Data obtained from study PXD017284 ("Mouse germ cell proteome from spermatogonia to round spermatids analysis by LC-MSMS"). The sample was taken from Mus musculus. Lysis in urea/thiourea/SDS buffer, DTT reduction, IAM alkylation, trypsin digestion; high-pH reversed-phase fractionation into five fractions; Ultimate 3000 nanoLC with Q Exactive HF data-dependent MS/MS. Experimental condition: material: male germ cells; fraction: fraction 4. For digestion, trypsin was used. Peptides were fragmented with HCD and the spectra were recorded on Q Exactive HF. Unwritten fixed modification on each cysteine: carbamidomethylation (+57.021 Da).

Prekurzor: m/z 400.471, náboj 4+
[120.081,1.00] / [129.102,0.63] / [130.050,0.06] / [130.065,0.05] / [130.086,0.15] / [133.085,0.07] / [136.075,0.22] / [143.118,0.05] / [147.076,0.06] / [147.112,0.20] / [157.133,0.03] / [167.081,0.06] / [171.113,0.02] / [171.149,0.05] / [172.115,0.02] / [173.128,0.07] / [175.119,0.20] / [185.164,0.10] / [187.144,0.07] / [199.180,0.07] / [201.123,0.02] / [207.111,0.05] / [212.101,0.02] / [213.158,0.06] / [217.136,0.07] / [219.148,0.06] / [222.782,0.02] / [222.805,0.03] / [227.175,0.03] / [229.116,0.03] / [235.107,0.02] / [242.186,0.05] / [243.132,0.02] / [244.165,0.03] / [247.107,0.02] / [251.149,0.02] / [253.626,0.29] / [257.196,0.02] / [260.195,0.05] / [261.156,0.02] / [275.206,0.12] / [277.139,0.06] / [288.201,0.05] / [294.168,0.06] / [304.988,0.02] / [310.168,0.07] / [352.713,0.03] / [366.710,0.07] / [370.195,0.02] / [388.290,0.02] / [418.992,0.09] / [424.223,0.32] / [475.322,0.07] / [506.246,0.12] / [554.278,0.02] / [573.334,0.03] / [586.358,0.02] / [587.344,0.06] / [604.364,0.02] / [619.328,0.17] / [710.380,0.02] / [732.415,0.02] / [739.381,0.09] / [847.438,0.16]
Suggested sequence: HRPDLLDFESLKK picked at isotope +1
Posterior probability: 90%
Competing matches: none
Theoretical neutral mass: 1596.8624 Da; Bonds covered: 10 of 12; Observed mass: 1597.855 Da (M+1 peak)
Assigned peaks:
[120.081,1.00] (imm. F) / [129.102,0.63] (y1-H2O) / [130.050,0.06] (unknown) / [130.065,0.05] (unknown) / [130.086,0.15] (y1-NH3) / [133.085,0.07] (unknown) / [136.075,0.22] (unknown) / [143.118,0.05] (unknown) / [147.076,0.06] (unknown) / [147.112,0.20] (y1) / [157.133,0.03] (unknown) / [167.081,0.06] (unknown) / [171.113,0.02] (unknown) / [171.149,0.05] (unknown) / [172.115,0.02] (unknown) / [173.128,0.07] (SL-CO internal) / [175.119,0.20] (unknown) / [185.164,0.10] (unknown) / [187.144,0.07] (unknown) / [199.180,0.07] (LL-CO internal) / [201.123,0.02] (SL internal) / [207.111,0.05] (b5+++) / [212.101,0.02] (unknown) / [213.158,0.06] (unknown) / [217.136,0.07] (unknown) / [219.148,0.06] (unknown) / [222.782,0.02] (unknown) / [222.805,0.03] (unknown) / [227.175,0.03] (LL internal) / [229.116,0.03] (DL internal) / [235.107,0.02] (unknown) / [242.186,0.05] (LK internal) / [243.132,0.02] (unknown) / [244.165,0.03] (unknown) / [247.107,0.02] (unknown) / [251.149,0.02] (y6+++) / [253.626,0.29] (b4++) / [257.196,0.02] (y2-H2O) / [260.195,0.05] (unknown) / [261.156,0.02] (unknown) / [275.206,0.12] (y2) / [277.139,0.06] (b2-NH3) / [288.201,0.05] (unknown) / [294.168,0.06] (b2) / [304.988,0.02] (unknown) / [310.168,0.07] (b5++) / [352.713,0.03] (unknown) / [366.710,0.07] (b6++) / [370.195,0.02] (unknown) / [388.290,0.02] (y3) / [418.992,0.09] (unknown) / [424.223,0.32] (b7++) / [475.322,0.07] (y4) / [506.246,0.12] (b4) / [554.278,0.02] (PDLLD internal) / [573.334,0.03] (unknown) / [586.358,0.02] (y5-H2O) / [587.344,0.06] (unknown) / [604.364,0.02] (y5) / [619.328,0.17] (b5) / [710.380,0.02] (unknown) / [732.415,0.02] (b6) / [739.381,0.09] (unknown) / [847.438,0.16] (b7)